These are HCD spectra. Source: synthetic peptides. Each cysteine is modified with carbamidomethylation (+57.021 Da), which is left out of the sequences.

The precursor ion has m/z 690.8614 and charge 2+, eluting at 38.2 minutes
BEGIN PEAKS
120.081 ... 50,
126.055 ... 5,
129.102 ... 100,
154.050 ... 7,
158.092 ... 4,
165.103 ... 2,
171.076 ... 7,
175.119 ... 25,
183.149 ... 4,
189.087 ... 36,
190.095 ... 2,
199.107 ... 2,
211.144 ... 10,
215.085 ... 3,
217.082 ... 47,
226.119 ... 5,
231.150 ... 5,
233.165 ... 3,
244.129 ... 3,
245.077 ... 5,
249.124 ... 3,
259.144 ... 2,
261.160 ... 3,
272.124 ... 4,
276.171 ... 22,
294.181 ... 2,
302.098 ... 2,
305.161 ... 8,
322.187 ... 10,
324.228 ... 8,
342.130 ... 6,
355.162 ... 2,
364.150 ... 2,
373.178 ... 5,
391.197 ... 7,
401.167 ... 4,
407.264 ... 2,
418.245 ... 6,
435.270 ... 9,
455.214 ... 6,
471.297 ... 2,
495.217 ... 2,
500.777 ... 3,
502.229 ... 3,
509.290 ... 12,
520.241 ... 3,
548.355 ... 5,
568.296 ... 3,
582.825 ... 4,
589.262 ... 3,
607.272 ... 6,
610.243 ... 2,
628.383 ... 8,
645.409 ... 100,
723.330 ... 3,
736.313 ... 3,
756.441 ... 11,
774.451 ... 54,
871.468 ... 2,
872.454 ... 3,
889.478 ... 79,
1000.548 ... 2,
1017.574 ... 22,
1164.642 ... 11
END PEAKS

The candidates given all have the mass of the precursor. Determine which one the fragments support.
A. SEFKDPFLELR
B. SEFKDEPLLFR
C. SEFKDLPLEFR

Candidate B. Matched ions (b and y): 10 for A, 15 for B and 11 for C.

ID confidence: 99%
Peak identities: Imm-F (120.081), y1-NH3 (158.092), y1 (175.119), int PL-CO (183.149), a2 (189.087), int PL (211.144), b2 (217.082), int LF-CO (233.165), int KD (244.129), int DE (245.077), int LF (261.160), int FK (276.171), y2-NH3 (305.161), y2 (322.187), int PLL (324.228), int DEP (342.130), b3 (364.150), int FKD (391.197), y3-NH3 (418.245), y3 (435.270), int DEPL (455.214), int PLLF (471.297), y8-NH3^2 (500.777), y8^2 (509.290), int EFKD (520.241), y4 (548.355), y9^2 (582.825), b5-H2O (589.262), b5 (607.272), y5-NH3 (628.383), y5 (645.409), b6 (736.313), y6-H2O (756.441), y6 (774.451), y7-H2O (871.468), y7-NH3 (872.454), y7 (889.478), y8-NH3 (1000.548), y8 (1017.574), y9 (1164.642)